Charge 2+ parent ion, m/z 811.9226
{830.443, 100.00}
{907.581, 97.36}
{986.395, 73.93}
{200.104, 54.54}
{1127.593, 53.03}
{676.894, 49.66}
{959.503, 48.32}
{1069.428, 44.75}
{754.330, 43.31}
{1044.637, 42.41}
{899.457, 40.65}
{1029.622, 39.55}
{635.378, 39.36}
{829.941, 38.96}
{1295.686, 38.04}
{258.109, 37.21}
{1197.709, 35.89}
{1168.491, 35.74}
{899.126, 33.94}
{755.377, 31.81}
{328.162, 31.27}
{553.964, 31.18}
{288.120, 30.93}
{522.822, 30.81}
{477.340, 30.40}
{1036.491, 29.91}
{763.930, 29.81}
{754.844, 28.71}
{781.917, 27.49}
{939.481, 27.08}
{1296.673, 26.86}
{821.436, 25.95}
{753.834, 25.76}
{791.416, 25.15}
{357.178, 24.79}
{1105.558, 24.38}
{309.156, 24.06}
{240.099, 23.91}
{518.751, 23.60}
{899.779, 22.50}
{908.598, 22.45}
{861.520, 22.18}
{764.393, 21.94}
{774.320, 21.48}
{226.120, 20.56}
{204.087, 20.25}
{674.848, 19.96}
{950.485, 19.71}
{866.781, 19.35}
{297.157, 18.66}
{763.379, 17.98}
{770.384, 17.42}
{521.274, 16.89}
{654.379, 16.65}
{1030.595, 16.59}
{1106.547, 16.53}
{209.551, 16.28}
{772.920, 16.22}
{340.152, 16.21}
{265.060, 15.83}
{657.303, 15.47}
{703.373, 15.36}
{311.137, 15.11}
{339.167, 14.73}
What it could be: {"AQQPAPAPAPLGT(+79.97)PVK": 0.90}
Modifications: phosphorylation on T13
Formula: C70H116N19O23P
Mass error: +4.8 ppm
Explained intensity: 19%
Backbone bonds with an ion: 5 of 15
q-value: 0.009
Protein match: Myocardin-related transcription factor A (MRTFA, Q969V6)
Protein's organism: Homo sapiens
Order not shown by the fragments: A1-Q2, P4-A5, P6-A7, P8-A9, P10-K16
Fragment annotation: 791.42 y7 | 959.50 y9 | 1127.59 y11 | 1295.69 y13 | 200.10 b2 | 328.16 b3 | 861.52 y9-H3PO4 | 1029.62 y11-H3PO4 | 1197.71 y13-H3PO4 | 703.37 y14-H2O^2 | 311.14 b3-NH3

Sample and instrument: Sample from Homo sapiens. Conditions of this sample: strain: Jurkat (CD22BBz CAR clone) co-incubated with NALM6; material: cells; time: 15 min co-incubation; extract: phosphopeptides (TiO2 and Fe-NTA enrichment); fraction: high pH fraction 11. Protease: trypsin. Recorded with HCD fragmentation (instrument: Q Exactive HF-X).